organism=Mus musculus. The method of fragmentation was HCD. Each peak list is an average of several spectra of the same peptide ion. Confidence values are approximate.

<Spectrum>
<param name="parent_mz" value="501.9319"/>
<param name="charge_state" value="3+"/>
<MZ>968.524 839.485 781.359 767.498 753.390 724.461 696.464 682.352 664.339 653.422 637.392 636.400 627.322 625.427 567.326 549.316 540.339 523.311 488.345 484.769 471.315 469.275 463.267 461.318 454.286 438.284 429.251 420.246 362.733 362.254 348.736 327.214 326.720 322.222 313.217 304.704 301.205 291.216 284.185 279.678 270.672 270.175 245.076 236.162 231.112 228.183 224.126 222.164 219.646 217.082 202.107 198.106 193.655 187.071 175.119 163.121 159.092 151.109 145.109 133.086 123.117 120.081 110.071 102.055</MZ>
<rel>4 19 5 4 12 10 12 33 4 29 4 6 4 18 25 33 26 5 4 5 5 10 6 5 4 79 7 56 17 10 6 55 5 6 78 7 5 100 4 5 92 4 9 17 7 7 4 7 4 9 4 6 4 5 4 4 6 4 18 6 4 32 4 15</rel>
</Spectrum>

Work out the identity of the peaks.
imm(E) (102.06) | imm(F) (120.08) | cleaved tag (145.11) | b1++ (151.11) | internal AD (187.07) | internal DE-CO (217.08) | y2++ (219.65) | b3++ (236.16) | internal DE (245.08) | b4-H3PO4++ (270.67) | y1 (291.22) | b5-H3PO4++ (327.21) | b6-H3PO4++ (362.73) | b7-H3PO4++ (420.25) | y2 (438.28) | b3-NH3 (454.29) | p-H3PO4+++ (469.28) | b3 (471.32) | b8-H3PO4++ (484.77) | b4-H3PO4 (540.34) | y3-H2O (549.32) | y3 (567.33) | b5-H3PO4 (653.42) | y4-H2O (664.34) | y4 (682.35) | b6-H3PO4 (724.46) | y5 (753.39) | b7-H3PO4 (839.49) | b8-H3PO4 (968.52)

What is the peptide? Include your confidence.
[+144.1021]-RLGS[+79.9663]LADEFK[+144.1021]
Certainty: 99%

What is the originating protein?
X-ray repair cross-complementing protein 6 (Xrcc6, P23475), residues 515 to 524.

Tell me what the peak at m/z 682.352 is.
Ion y4 is the peak at m/z 682.352: the last 4 residues (DEFK), charge 1+.

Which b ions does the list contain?
b1 and b3.

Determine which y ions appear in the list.
y1, y2, y3, y4 and y5.